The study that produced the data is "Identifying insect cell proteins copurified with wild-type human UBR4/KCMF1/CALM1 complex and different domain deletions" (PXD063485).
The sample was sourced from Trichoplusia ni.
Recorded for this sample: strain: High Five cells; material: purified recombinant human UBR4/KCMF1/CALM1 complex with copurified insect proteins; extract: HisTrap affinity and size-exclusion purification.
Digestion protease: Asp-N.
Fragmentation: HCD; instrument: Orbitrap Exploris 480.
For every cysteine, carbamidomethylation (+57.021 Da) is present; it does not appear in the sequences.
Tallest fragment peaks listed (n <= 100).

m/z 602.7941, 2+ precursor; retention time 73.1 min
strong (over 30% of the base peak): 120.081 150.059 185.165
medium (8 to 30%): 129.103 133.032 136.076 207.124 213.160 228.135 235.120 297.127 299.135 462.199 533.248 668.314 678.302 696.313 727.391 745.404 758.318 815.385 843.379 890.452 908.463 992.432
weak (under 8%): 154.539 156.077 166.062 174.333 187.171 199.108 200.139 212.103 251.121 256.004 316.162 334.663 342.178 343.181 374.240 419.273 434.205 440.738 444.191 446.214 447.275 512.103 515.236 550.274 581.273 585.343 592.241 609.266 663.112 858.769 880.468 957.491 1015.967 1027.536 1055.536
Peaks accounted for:
150.06,y1
297.13,y2
758.32,y6
992.43,y8
213.16,b2
447.28,b4
745.40,b7
908.46,b8
1055.54,b9
727.39,b7-18
890.45,b8-18
185.17,a2
880.47,a8
1027.54,a9
207.12,int(PH-28)
212.10,int(PN)
235.12,int(PH)
299.14,int(PNS)
446.21,int(PHPN)
462.20,int(PNSY)
533.25,int(PHPNS)
609.27,int(PNSYF)
696.31,int(PHPNSY)
120.08,F immonium
136.08,Y immonium
Suggested sequence: LVPHPNSYFM
Estimated confidence: 0.99
Chemical formula: C57H81N13O14S
Monoisotopic mass: 1203.5747 Da
Share of listed intensity explained: 68%
Backbone bonds with an ion: 5 of 9
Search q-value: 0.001
Source protein: 40S ribosomal protein S27 (LOC113499356, A0A7E5W4Q2)
Residues: 24-33
Specificity: one end was not made by the enzyme